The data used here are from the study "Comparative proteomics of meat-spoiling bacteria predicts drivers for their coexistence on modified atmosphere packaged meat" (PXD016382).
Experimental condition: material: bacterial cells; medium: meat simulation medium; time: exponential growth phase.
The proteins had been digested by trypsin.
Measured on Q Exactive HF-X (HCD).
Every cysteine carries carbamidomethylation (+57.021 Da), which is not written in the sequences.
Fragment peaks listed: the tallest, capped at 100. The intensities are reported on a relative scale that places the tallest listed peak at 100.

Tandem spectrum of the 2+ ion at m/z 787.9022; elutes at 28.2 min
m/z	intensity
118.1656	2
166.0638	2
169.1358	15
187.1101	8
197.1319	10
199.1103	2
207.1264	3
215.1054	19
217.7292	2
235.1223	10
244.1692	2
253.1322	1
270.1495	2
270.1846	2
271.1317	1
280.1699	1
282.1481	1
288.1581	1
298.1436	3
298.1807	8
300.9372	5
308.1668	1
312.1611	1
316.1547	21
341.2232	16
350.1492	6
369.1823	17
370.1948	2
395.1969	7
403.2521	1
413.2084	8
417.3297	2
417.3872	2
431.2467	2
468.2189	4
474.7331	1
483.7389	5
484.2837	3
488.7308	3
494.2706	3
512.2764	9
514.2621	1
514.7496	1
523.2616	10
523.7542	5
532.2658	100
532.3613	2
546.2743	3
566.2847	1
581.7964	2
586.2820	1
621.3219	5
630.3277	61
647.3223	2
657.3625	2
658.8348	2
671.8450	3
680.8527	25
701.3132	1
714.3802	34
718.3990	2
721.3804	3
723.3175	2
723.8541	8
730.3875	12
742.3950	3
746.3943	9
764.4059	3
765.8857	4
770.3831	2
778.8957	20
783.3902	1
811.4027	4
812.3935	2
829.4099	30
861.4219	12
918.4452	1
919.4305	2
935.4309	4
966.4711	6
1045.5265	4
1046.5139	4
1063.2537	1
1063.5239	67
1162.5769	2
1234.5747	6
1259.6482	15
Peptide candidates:
#1 DVTPVPHN[+0.9840]GCRPPK | 0.99
Calculated monoisotopic mass: 1573.7671 Da
Backbone bonds with an ion: 11 of 13
Residues whose order the peaks leave open: C10-R11, P13-K14
Matched peaks:
- internal-PV-CO, 169.14
- a2, 187.11
- internal-PV, 197.13
- internal-TP, 199.11
- internal-PH-CO, 207.13
- b2, 215.11
- internal-PH, 235.12
- y2, 244.17
- internal-VTP-H2O, 280.17
- a3, 288.16
- b3-H2O, 298.14
- internal-VTP, 298.18
- b3, 316.15
- y3, 341.22
- internal-PHN[+0.9840], 350.15
- b4-H2O, 395.20
- b4, 413.21
- internal-PVPH, 431.25
- y8++, 483.74
- a5, 484.28
- b5-H2O, 494.27
- b5, 512.28
- y9-NH3++, 523.75
- y9++, 532.27
- internal-PVPHN[+0.9840], 546.27
- y10++, 581.80
- y11++, 630.33
- y5, 657.36
- y12-H2O++, 671.85
- y12++, 680.85
- y6, 714.38
- a7, 718.40
- y13-H2O++, 721.38
- y13++, 730.39
- b7, 746.39
- parent-H2O++, 778.90
- y7, 829.41
- b8, 861.42
- b9, 918.45
- y8, 966.47
- y9, 1063.52
- b11, 1234.57
- y11, 1259.65